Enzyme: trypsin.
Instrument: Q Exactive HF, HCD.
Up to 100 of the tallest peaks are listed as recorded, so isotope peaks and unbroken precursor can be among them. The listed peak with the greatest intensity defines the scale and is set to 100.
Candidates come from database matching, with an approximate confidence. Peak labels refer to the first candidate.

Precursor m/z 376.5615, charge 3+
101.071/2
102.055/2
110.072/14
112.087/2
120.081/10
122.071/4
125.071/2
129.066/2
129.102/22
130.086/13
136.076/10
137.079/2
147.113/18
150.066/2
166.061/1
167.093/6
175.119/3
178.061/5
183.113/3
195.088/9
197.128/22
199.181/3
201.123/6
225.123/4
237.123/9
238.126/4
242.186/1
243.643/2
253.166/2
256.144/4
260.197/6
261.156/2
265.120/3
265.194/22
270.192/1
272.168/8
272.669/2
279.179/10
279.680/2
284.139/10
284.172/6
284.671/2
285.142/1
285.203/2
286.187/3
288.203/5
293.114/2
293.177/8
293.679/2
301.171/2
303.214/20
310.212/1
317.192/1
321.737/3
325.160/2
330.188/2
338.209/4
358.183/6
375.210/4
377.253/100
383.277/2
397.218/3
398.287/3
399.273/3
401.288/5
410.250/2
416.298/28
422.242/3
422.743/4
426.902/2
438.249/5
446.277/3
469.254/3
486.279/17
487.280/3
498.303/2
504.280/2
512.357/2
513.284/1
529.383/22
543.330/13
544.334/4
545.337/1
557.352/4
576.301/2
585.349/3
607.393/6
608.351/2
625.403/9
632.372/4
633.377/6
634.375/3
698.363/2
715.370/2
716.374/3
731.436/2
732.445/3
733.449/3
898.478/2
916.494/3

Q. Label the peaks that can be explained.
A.
* 147.113 = y1
* 260.197 = y2
* 446.277 = y3
* 543.330 = y4
* 272.168 = y4^2
* 358.183 = b4
* 486.279 = b5
* 243.643 = b5^2
* 585.349 = b6
* 293.177 = b6^2
* 129.102 = y1-H2O
* 130.086 = y1-NH3
* 242.186 = y2-H2O
* 284.139 = b3-NH3
* 469.254 = b5-NH3
* 284.172 = b6-H2O^2
* 330.188 = a4
* 557.352 = a6
* 112.087 = immonium R-NH3
* 272.669 = y4^2 isotope
* 285.142 = b3-NH3 isotope
* 293.679 = b6^2 isotope
* 487.280 = b5 isotope
* 544.334 = y4 isotope
* 545.337 = y4 2nd isotope

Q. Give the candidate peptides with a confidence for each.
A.
* RGSGKVPWLK - 99%

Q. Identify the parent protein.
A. Isoform 4 of Myelin basic protein (Mbp, P04370-4), residues 53 to 62.

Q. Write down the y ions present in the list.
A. y1, y2, y3 and y4.